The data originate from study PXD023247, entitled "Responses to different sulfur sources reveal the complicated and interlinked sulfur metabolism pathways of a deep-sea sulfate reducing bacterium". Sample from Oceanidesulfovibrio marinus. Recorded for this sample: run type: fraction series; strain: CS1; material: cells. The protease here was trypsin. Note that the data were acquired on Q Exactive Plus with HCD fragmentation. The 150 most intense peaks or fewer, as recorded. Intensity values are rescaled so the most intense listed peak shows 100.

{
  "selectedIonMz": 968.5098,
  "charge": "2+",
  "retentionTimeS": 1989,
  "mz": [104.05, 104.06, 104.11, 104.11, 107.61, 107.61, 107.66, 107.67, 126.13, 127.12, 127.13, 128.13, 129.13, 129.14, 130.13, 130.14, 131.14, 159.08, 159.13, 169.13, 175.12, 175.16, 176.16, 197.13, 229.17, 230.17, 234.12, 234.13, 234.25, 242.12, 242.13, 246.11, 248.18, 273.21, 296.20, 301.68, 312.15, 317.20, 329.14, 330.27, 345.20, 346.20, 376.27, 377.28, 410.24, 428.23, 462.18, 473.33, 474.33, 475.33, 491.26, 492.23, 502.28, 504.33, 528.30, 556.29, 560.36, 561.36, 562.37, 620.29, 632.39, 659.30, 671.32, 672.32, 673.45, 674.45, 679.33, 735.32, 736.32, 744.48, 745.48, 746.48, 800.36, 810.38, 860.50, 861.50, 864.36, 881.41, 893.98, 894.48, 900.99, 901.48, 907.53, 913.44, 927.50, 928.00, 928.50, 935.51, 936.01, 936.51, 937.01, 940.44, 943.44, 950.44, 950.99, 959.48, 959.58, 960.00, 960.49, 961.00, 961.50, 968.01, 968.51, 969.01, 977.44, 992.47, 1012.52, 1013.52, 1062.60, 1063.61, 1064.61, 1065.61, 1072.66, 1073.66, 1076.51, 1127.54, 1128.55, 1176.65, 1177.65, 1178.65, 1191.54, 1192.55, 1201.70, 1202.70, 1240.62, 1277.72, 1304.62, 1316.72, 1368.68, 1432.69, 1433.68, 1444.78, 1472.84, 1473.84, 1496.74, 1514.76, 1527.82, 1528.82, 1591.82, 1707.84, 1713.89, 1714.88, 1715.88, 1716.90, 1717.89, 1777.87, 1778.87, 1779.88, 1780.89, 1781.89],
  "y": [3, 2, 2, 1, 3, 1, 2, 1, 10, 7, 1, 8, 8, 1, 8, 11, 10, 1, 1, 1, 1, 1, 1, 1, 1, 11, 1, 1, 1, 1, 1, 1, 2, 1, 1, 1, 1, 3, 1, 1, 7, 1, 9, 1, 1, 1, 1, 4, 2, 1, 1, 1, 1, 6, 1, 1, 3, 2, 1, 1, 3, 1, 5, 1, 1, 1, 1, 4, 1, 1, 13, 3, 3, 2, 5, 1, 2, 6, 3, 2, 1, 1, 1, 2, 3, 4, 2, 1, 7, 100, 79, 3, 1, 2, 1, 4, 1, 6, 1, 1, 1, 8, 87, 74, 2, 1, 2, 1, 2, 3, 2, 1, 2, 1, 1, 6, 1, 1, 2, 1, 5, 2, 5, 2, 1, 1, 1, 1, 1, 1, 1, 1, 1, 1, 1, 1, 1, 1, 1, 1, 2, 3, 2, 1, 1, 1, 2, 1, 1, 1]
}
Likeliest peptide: [TMT6plex]-DM[Oxidation]QDELVDLQQK[TMT6plex]
Conf.: confident, 99%
Modified residues: a TMT 6/10/11-plex tag on the N-terminus, oxidation on M2 and a TMT 6/10/11-plex tag on K12
Molecular formula: C76[13C]8H140N18[15N]2O29S
Monoisotopic mass: 1935.0025 Da
Explained intensity: 80%
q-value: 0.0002
Protein match: Glycine betaine/L-proline ABC transporter ATP-binding protein (DQK91_00750, A0A6P1ZPP9)
Residues: 201-212
Order not shown by the fragments: none
Fragment assignments: 376.27: y1, 504.33: y2, 632.39: y3, 745.48: y4, 860.50: y5, 1072.66: y7, 1201.70: y8, 1316.72: y9, 1444.78: y10, 1591.82: y11, 345.20: b1, 492.23: b2, 620.29: b3, 735.32: b4, 864.36: b5, 977.44: b6, 1076.51: b7, 1191.54: b8, 1304.62: b9, 1432.69: b10, 1527.82: y11-CH4SO, 428.23: b2-CH4SO, 556.29: b3-CH4SO, 671.32: b4-CH4SO, 800.36: b5-CH4SO, 1012.52: b7-CH4SO, 1127.54: b8-CH4SO, 1240.62: b9-CH4SO, 1368.68: b10-CH4SO, 1496.74: b11-CH4SO, 317.20: a1, 936.51: p-CH4SO^2+, 960.00: p-NH3^2+, 968.51: p^2+, 104.05: imm. M, 230.17: whole tag, 126.13: tag reporter, 127.12: tag reporter, 127.13: tag reporter, 128.13: tag reporter, 129.13: tag reporter, 129.14: tag reporter, 130.13: tag reporter, 130.14: tag reporter, 131.14: tag reporter, 346.20: b1 M+1, 377.28: y1 M+1, 672.32: b4-CH4SO M+1, 736.32: b4 M+1, 746.48: y4 M+1, 861.50: y5 M+1, 937.01: p-CH4SO^2+ M+1, 960.49: p-NH3^2+ M+1, 961.00: p-NH3^2+ M+2, 961.50: p-NH3^2+ M+3, 969.01: p^2+ M+1, 1013.52: b7-CH4SO M+1, 1073.66: y7 M+1, 1128.55: b8-CH4SO M+1, 1192.55: b8 M+1, 1202.70: y8 M+1, 1433.68: b10 M+1, 1528.82: y11-CH4SO M+1